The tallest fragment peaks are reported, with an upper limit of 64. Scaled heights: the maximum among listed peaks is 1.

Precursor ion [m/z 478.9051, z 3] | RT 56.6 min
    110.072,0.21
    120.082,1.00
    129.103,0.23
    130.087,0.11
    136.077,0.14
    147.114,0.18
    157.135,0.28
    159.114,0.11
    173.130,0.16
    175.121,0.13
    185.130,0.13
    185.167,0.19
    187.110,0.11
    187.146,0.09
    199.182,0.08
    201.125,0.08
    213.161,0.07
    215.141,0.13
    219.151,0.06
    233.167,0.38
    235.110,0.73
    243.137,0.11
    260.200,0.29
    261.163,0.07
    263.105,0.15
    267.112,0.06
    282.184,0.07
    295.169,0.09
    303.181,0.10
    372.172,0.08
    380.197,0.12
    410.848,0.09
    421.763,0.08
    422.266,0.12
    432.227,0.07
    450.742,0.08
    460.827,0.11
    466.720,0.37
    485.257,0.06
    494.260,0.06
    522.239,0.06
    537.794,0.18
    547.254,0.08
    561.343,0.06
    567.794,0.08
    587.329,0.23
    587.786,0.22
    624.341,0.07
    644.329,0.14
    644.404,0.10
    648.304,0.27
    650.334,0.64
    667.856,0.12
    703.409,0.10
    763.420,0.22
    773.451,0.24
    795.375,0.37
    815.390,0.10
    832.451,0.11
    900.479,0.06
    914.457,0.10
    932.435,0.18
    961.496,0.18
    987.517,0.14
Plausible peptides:
  FLLEHFTDEQR | 99%
Formula: C65H95N17O20; Calculated mass: 1433.6939 Da; Matched intensity: 35%; Order not fixed by the main ion series: L3-E4
What each peak is: 120.082 -> immonium F, 233.167 -> a2, 795.375 -> y6, 466.720 -> y7(2+), 648.304 -> y5, 587.786 -> y9(2+), 110.072 -> immonium H, 932.435 -> y7, 644.329 -> y10(2+), 175.121 -> y1, 380.197 -> int(LEH), 303.181 -> y2, 547.254 -> y4, 432.227 -> y3, 261.163 -> b2, 522.239 -> y8-H2O(2+)

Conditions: Biological source: Homo sapiens. Recorded for this sample: strain: HEK293T; material: cells. Peptides were generated by digestion with trypsin. The peptides were measured on Orbitrap Fusion Lumos.